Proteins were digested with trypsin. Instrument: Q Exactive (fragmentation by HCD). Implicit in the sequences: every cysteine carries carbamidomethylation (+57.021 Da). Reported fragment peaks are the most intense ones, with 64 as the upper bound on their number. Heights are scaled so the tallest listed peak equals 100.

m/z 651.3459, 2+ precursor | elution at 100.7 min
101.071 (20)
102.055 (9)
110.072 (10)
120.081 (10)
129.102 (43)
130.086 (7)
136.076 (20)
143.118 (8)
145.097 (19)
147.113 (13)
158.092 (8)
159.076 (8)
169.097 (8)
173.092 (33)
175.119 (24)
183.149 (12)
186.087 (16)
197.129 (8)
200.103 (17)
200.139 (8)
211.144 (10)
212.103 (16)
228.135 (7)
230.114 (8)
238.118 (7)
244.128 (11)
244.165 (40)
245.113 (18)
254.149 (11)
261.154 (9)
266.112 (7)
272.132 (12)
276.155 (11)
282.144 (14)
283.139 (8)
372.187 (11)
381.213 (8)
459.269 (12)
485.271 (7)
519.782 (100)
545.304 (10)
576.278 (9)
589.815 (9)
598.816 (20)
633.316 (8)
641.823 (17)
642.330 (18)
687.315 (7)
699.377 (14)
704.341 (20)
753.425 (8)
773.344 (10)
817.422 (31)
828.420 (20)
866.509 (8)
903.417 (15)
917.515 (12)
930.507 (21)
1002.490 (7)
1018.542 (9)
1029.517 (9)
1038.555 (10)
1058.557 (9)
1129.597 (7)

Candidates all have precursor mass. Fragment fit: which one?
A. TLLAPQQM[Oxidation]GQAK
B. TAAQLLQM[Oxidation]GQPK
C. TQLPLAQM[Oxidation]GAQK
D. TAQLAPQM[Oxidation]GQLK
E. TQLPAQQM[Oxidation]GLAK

Best fit: B
Matched ions (b and y): 2 for A, 12 for B, 2 for C, 5 for D and 2 for E.

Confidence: 99%
Annotation:
129.102  y1-H2O
244.165  y2
173.092  b2
817.422  y7
930.507  y8
101.071  immonium Q
704.341  y6
145.097  a2
147.113  y1
244.128  b3
372.187  b4
1058.557  y9
576.278  y5
283.139  int GQP
866.509  y8-CH4SO
753.425  y7-CH4SO
687.315  y6-NH3
130.086  y1-NH3
485.271  b5
1129.597  y10